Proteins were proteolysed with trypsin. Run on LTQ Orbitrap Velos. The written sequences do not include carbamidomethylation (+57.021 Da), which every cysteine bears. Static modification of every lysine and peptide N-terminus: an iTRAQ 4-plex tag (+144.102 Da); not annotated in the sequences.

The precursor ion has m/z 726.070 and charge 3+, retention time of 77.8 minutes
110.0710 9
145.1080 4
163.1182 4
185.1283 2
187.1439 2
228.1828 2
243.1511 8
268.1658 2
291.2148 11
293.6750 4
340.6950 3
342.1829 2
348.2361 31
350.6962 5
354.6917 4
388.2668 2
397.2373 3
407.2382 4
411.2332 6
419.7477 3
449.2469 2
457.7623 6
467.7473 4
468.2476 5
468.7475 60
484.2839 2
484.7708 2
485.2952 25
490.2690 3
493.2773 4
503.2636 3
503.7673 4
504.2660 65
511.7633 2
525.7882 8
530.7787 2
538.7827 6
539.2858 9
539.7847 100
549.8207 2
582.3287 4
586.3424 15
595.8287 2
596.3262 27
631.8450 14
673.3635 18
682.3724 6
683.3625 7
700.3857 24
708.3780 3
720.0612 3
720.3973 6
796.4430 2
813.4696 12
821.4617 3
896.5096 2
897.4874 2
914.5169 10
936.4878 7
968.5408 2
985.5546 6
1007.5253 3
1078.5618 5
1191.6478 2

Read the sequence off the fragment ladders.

Neutral precursor mass: 2175.188 Da, from m/z 726.070 at charge 3+.

With water plus a proton (19.018) as the starting point, the y ladder from the C-terminus reads:
y1 291.2148: +272.1970 = K(+144.10)
y2 348.2361: +57.0213 = G
y3 485.2952: +137.0591 = H
y4 586.3424: +101.0472 = T
y5 700.3857: +114.0433 = N
y6 813.4696: +113.0839 = L/I
y7 914.5169: +101.0473 = T
y8 985.5546: +71.0377 = A
The whole peptide (MH+) lies 1190.64 above the last y ion, matching an unread stretch

For the b series, read from the N-terminus and start from a proton (1.007):
b? 708.3780: +707.3707 = an unread stretch
b? 821.4617: +113.0837 = L/I
b? 936.4878: +115.0261 = D
b? 1007.5253: +71.0375 = A
b? 1078.5618: +71.0365 = A
b? 1191.6478: +113.0860 = L/I

These steps get as far as [707.3707 Da]LDAALATLNTHGK, leaving the gaps open. L stands for leucine or isoleucine, which have the same mass.

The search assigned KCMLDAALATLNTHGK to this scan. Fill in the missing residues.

[iTRAQ4plex]-K[iTRAQ4plex]C[Carbamidomethyl]M accounts for the 707.3707 gap (calc. 707.370).
Peptide mass: 2175.187 Da (calculated).

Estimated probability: 99%
Interpreted peaks: y1 (291.2148), y2 (348.2361), y3 (485.2952), y3²⁺ (243.1511), y4 (586.3424), y4²⁺ (293.6750), y5 (700.3857), y5²⁺ (350.6962), y6 (813.4696), y6²⁺ (407.2382), y7 (914.5169), y7²⁺ (457.7623), y8 (985.5546), y8²⁺ (493.2773), y9²⁺ (549.8207), b3 (708.3780), b3²⁺ (354.6917), b4 (821.4617), b4²⁺ (411.2332), b5 (936.4878), b5²⁺ (468.7475), b6 (1007.5253), b6²⁺ (504.2660), b7 (1078.5618), b7²⁺ (539.7847), b8 (1191.6478), b8²⁺ (596.3262), b9²⁺ (631.8450), b10²⁺ (682.3724), y5-NH3 (683.3625), y5-NH3²⁺ (342.1829), y6-NH3 (796.4430), y7-H2O (896.5096), y7-NH3 (897.4874), y7-NH3²⁺ (449.2469), y8-NH3²⁺ (484.7708), b7-H2O²⁺ (530.7787), b10-H2O²⁺ (673.3635), precursor-H2O³⁺ (720.0612), precursor-NH3³⁺ (720.3973), internal-AL (185.1283), immonium H (110.0710), intact tag (145.1080)